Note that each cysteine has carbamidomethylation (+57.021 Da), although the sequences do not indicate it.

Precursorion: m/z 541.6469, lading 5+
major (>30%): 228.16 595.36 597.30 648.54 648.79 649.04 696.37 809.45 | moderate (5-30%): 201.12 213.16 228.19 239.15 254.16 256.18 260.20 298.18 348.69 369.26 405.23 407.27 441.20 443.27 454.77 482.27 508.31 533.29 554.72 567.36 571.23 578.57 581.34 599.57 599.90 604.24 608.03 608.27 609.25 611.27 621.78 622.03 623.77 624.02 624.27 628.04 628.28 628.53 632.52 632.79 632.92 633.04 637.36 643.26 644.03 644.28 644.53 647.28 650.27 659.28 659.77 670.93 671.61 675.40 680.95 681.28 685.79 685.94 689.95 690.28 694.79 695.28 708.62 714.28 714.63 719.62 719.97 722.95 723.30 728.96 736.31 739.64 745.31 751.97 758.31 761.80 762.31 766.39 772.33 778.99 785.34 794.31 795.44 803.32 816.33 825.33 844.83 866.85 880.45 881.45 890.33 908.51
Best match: LVRPEVDVM(+15.99)CTAFHDNEETFLK with a calcium ion in place of two protons (+37.947 Da) (unlocalised)
Match probability: 90%
Protein: Albumin (ALB, P02768)
Precursor neutral mass: 2703.198 Da
What each peak is:
  213.16 b2
  260.20 y2
  298.18 b5^2
  369.26 b3
  405.23 b7^2
  407.27 y3
  441.20 PEVD internal
  454.77 b8^2
  482.27 VRPE internal
  508.31 y4
  567.36 a5
  595.36 b5
  599.57 y14^3
  599.90 y14^3 isotope
  637.36 y5
  650.27 y10-H2O^2
  659.28 y10^2
  670.93 y16^3
  685.79 y11-H2O^2
  689.95 b17^3
  690.28 b17^3 isotope
  694.79 y11^2
  736.31 y12-H2O^2
  745.31 y12^2
  766.39 y6
  809.45 b7
  816.33 y13-H2O^2
  825.33 y13^2
  880.45 y7
  881.45 y7 isotope
  890.33 y14-NH3^2
  908.51 b8

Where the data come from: Sample origin: Homo sapiens. Digest: trypsin. How were the ions fragmented? By HCD.